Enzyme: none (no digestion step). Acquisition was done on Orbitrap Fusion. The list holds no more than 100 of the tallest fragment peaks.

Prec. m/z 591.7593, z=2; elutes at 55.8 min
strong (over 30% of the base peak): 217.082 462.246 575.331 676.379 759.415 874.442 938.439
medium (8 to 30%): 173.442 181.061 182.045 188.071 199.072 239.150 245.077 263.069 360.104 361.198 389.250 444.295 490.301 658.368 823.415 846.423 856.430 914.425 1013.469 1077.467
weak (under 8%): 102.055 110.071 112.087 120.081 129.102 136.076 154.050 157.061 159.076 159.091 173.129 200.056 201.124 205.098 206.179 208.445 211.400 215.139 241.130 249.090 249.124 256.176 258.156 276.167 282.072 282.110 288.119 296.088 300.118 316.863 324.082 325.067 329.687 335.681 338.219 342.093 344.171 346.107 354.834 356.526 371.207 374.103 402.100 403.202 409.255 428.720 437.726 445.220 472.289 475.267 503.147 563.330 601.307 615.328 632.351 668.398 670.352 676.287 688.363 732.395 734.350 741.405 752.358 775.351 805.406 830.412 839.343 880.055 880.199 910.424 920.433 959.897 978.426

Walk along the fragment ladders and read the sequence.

At charge 2+, a precursor m/z of 591.7593 gives a neutral mass of 1181.504 Da.

In the y series, reading runs from the C-terminus and begins at water plus a proton (19.018):
y1 205.098: +186.080 = W
y2 361.198: +156.100 = R
y3 462.246: +101.048 = T
y4 575.331: +113.085 = L/I
y5 676.379: +101.048 = T
y6 823.415: +147.036 = M(+15.99)
y7 938.439: +115.024 = D
Going from the last y ion to the whole peptide (MH+): 244.07 = a gap that could be D + E, or M(+15.99) + P

From the N-terminus, the b series, with one proton (1.007) as its origin:
b2 245.077: +244.070 = a gap that could be D + E, or M(+15.99) + P
b3 360.104: +115.027 = D
b 978.426: +618.322 = a gap of unknown composition
Last b ion to MH+ minus water: 186.07 = W

From these steps alone: [244.070]DM[Oxidation]TLTRW. L stands for leucine or isoleucine, which have the same mass.

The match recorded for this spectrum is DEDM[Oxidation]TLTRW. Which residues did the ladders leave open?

244.070 = DE (calculated 244.070)
The whole peptide comes to 1181.502 Da, against 1181.504 measured.

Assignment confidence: 99%
Explained peaks: 205.098 = y1, 361.198 = y2, 462.246 = y3, 575.331 = y4, 676.379 = y5, 823.415 = y6, 938.439 = y7, 245.077 = b2, 360.104 = b3, 978.426 = b8, 344.171 = y2-NH3, 445.220 = y3-NH3, 658.368 = y5-H2O, 329.687 = y5-H2O 2+, 759.415 = y6-CH4SO, 805.406 = y6-H2O, 403.202 = y6-H2O 2+, 874.442 = y7-CH4SO, 920.433 = y7-H2O, 342.093 = b3-H2O, 914.425 = b8-CH4SO, 217.082 = a2, 215.139 = int. TL, 249.090 = int. M[Oxidation]T, 258.156 = int. TR, 263.069 = int. DM[Oxidation], 472.289 = int. TLTR, 102.055 = immonium E, 112.087 = immonium R-NH3, 159.091 = immonium W